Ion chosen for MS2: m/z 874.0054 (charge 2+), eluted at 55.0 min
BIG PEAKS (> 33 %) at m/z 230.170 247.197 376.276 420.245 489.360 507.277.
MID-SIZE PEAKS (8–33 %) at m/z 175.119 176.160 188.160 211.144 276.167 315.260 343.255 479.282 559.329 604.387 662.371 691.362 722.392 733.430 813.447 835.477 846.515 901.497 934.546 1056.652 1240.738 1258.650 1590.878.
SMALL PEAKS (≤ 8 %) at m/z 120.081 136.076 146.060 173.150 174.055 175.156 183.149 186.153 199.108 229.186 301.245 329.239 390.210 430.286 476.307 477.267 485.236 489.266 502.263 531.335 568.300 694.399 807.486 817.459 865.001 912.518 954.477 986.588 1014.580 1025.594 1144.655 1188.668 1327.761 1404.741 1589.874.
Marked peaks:
- y1 +K(+229.16), 376.276
- y2 +L, 489.360
- y3 +D, 604.387
- y4 +E, 733.430
- y5 +I, 846.515
- y7 +PL, 1056.652
- y9 +PS, 1240.738
- y10 +S, 1327.761
- b1 +(+229.16)-W(+3.99), 420.245
- b2 +S, 507.277
- b4 +PS, 691.362
- b6 +PL, 901.497
- b7 +I, 1014.580
- b9 +ED, 1258.650
- b2-H2O, 489.266
- a2, 479.282
- a7, 986.588
- parent-H2O++, 865.001
- int PL-CO, 183.149
- int PL, 211.144
- int PLIED, 568.300
- intact tag, 230.170
Assignment: (+229.16)-W(+3.99)SPSPLIEDLK(+229.16)
Probability correct: 0.90
Modifications: a TMT 6/10/11-plex tag on the N-terminus, oxidation to kynurenine on W1 and a TMT 6/10/11-plex tag on K11 | Cleavages seen: 8 of 10 | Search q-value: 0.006 | Precursor neutral mass: 1745.996 Da | Order not shown by the fragments: P3-S4, P5-L6

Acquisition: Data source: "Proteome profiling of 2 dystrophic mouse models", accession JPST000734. The biological source of the sample is Mus musculus. Proteins were cut into peptides with trypsin. Instrument: Q Exactive, HCD.